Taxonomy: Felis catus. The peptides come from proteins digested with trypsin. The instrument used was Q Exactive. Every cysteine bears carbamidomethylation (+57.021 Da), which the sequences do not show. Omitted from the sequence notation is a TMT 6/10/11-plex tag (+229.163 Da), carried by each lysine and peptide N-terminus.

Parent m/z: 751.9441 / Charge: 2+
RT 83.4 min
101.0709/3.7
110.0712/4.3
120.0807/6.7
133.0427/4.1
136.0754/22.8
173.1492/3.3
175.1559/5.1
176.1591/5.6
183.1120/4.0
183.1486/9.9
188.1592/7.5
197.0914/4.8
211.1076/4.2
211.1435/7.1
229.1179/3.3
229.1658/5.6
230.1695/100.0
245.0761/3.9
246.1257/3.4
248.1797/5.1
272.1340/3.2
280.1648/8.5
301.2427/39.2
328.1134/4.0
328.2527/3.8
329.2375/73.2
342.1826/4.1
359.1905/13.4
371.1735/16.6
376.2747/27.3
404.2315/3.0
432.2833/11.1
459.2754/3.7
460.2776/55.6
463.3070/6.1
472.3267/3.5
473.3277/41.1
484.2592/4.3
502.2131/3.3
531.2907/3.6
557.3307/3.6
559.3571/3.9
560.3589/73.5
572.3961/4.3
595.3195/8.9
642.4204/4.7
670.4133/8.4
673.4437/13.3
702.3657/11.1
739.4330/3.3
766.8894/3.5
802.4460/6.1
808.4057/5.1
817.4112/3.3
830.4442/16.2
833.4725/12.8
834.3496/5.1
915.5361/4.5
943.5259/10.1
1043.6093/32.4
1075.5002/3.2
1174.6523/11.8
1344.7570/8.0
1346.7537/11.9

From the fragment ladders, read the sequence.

With m/z 751.9441 and charge 2+, the precursor has a neutral mass of 1501.874 Da.

y series from the C-terminal end, starting value H2O + H+ (19.018):
y1 376.2747: +357.2569 = K(+229.16)
y2 463.3070: +87.0323 = S
y3 560.3589: +97.0519 = P
y4 673.4437: +113.0848 = L/I
y5 833.4725: +160.0288 = C(+57.02)
y7 1043.6093: +210.1368 = a gap that could be L/I + P
y8 1174.6523: +131.0430 = M
Intact peptide (MH+) less the final y ion: 328.23 = V with the terminal +229.16

b-ion series, N-terminus onward, starting at 1.007 (a proton):
b1 329.2375: +328.2302 = V with the terminal +229.16
b2 460.2776: +131.0401 = M
b3 557.3307: +97.0531 = P
b4 670.4133: +113.0826 = L/I
b5 830.4442: +160.0309 = C(+57.02)
b6 943.5259: +113.0817 = L/I
Beyond the last b ion, up to the whole peptide (MH+, less water): 541.34 = a gap (residues unknown)

Assigned peptide VMPICLPSK, theoretical mass 1501.877 Da. Note that the steps do not separate L from I.

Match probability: 0.99
Peak annotations:
  133.0427 Imm-C(cam)
  183.1486 int(PI-CO)
  211.1435 int(PI)
  230.1695 whole tag
  301.2427 a(1)
  329.2375 b(1)
  342.1826 int(MPI)
  371.1735 int(PIC)
  376.2747 y(1)
  432.2833 a(2)
  460.2776 b(2)
  463.3070 y(2)
  484.2592 int(PICL)
  502.2131 int(MPIC)
  557.3307 b(3)
  560.3589 y(3)
  642.4204 a(4)
  670.4133 b(4)
  673.4437 y(4)
  802.4460 a(5)
  830.4442 b(5)
  833.4725 y(5)
  915.5361 a(6)
  943.5259 b(6)
  1043.6093 y(7)
  1174.6523 y(8)